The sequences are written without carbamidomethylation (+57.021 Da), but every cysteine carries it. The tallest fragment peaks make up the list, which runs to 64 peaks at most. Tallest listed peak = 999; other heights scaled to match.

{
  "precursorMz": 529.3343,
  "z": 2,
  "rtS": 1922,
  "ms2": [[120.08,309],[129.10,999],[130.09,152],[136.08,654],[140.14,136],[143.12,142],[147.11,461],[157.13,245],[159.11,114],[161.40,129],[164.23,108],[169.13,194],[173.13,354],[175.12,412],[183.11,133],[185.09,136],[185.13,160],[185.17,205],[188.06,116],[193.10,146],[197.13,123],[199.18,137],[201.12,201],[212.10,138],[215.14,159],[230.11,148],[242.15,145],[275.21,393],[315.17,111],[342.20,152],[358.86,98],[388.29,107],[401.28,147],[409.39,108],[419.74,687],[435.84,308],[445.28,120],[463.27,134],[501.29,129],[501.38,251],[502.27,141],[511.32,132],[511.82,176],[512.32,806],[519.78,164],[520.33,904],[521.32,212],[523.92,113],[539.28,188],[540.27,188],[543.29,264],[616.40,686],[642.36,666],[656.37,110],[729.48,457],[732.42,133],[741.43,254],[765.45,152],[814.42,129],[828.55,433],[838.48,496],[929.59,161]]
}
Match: QTVIDLIKK
ID confidence: very high, 99%
Formula: C48H88N12O14
Error: -0.2 ppm
Share of listed intensity explained: 36%
Neutral mass: 1056.654 Da
Stretches of unproven order: Q1-T2
Explained peaks:
* 129.10 = y1-H2O
* 130.09 = y1-NH3
* 147.11 = y1
* 212.10 = b2-H2O
* 230.11 = b2
* 275.21 = y2
* 342.20 = int. IDL
* 388.29 = y3
* 501.38 = y4
* 520.33 = parent-H2O 2+
* 539.28 = b5-H2O
* 540.27 = b5-NH3
* 616.40 = y5
* 729.48 = y6
* 765.45 = b7-H2O
* 828.55 = y7

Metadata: Proteins were subjected to digestion with trypsin. Peptides were fragmented with HCD and the spectra were recorded on LTQ Orbitrap Elite.